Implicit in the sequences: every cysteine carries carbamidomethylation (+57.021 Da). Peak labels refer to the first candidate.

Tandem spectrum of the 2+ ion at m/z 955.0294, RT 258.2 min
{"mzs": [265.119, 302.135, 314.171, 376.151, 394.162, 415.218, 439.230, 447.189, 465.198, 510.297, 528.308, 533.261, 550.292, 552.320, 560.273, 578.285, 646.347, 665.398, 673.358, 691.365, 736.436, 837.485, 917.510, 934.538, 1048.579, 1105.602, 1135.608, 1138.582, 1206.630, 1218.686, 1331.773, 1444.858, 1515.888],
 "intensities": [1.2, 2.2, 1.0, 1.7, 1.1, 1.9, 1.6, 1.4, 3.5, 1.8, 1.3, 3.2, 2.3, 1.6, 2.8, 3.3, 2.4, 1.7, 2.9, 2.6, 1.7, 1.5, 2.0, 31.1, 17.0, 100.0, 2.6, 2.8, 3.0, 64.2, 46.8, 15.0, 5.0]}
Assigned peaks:
439.230: y3+
552.320: y4+
665.398: y5+
736.436: y6+
837.485: y7+
934.538: y8+
1048.579: y9+
1105.602: y10+
1218.686: y11+
1331.773: y12+
1444.858: y13+
1515.888: y14+
265.119: b2+
394.162: b3+
465.198: b4+
578.285: b5+
691.365: b6+
917.510: y8-NH3+
376.151: b3-H2O+
447.189: b4-H2O+
560.273: b5-H2O+
673.358: b6-H2O+
302.135: int(TEA)
314.171: int(EAL)
415.218: int(TEAL)
Peptide call: YTEALLIGNPTALLYTR (confidence 0.99)
Precursor error: +4.5 ppm; Intensity explained: 94%; Backbone bonds with an ion: 13 of 16

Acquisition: Organisms in this study: Homo sapiens and Toxoplasma gondii RH. The proteins were cleaved with trypsin. Spectra from Q Exactive HF.